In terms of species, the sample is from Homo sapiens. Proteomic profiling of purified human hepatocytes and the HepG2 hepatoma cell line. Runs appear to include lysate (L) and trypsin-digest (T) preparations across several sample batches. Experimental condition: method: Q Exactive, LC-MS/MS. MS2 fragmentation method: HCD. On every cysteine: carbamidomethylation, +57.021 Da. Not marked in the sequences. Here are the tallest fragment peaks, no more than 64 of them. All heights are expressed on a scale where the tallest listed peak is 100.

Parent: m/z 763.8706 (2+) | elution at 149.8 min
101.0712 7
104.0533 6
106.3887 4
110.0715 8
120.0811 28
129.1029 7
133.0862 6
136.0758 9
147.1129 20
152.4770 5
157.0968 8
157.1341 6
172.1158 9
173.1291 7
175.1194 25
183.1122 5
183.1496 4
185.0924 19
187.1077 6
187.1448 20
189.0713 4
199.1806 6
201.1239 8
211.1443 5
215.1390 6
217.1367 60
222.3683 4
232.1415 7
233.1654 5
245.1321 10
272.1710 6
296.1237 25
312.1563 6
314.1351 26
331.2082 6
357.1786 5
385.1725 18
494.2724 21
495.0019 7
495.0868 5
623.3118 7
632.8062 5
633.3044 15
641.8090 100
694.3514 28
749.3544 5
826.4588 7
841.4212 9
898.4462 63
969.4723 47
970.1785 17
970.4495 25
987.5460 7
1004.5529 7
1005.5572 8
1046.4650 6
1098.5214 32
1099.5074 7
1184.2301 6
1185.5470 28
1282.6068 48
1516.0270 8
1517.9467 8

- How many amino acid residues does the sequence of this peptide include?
  Residues: 14.

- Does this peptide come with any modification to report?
  None.

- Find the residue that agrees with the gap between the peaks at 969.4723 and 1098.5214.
  The observed gap, 129.0491, agrees with the residue mass of glutamate (E), 129.0426.

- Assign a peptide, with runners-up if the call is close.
  MLPSEAGFAEYVGR
Estimated confidence: firm

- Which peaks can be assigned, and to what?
  104.0533 immonium M | 120.0811 immonium F | 129.1029 internal-VG-CO | 136.0758 immonium Y | 157.0968 internal-VG | 175.1194 y1 | 183.1496 internal-LP-CO | 185.0924 internal-PS | 211.1443 internal-LP | 217.1367 a2 | 232.1415 y2 | 245.1321 b2 | 296.1237 internal-PSE-H2O | 314.1351 internal-PSE | 331.2082 y3 | 385.1725 internal-PSEA | 494.2724 y4 | 623.3118 y5 | 632.8062 y12-H2O(2+) | 641.8090 y12(2+) | 694.3514 y6 | 841.4212 y7 | 898.4462 y8 | 969.4723 y9 | 1098.5214 y10 | 1185.5470 y11 | 1282.6068 y12

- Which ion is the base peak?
  It is y12(2+) at m/z 641.8090: the last 12 residues (PSEAGFAEYVGR), charge 2+.